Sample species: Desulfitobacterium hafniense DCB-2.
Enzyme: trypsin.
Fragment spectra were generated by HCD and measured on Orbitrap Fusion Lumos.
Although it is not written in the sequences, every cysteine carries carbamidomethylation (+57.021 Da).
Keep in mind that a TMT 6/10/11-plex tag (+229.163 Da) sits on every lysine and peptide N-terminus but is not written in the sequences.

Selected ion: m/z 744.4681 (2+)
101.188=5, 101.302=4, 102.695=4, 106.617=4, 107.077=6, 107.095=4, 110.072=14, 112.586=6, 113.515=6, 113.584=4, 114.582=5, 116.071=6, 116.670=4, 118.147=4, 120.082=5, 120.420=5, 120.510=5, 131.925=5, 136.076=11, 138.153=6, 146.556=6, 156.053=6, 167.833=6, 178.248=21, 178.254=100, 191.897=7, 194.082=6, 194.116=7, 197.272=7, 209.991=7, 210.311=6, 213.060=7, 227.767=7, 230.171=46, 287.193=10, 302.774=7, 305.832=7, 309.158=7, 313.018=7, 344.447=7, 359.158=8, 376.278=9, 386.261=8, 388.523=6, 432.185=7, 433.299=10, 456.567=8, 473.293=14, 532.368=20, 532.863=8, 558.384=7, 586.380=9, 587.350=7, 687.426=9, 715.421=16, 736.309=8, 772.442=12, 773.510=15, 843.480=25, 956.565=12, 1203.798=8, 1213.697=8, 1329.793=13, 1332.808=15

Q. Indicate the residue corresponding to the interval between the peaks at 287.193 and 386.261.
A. The difference is 99.068, which corresponds to valine (V), residue mass 99.068.

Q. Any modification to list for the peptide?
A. Modifications to report: none.

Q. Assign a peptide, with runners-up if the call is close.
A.
1. GVSLEGAIVGK: secure, 99%

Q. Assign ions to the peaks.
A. tag ion at 230.171, b1 at 287.193, y1 at 376.278, b2 at 386.261, y2 at 433.299, b3 at 473.293, y3 at 532.368, a4 at 558.384, b4 at 586.380, a5 at 687.426, b5 at 715.421, b6 at 772.442, y6 at 773.510, b7 at 843.480, b8 at 956.565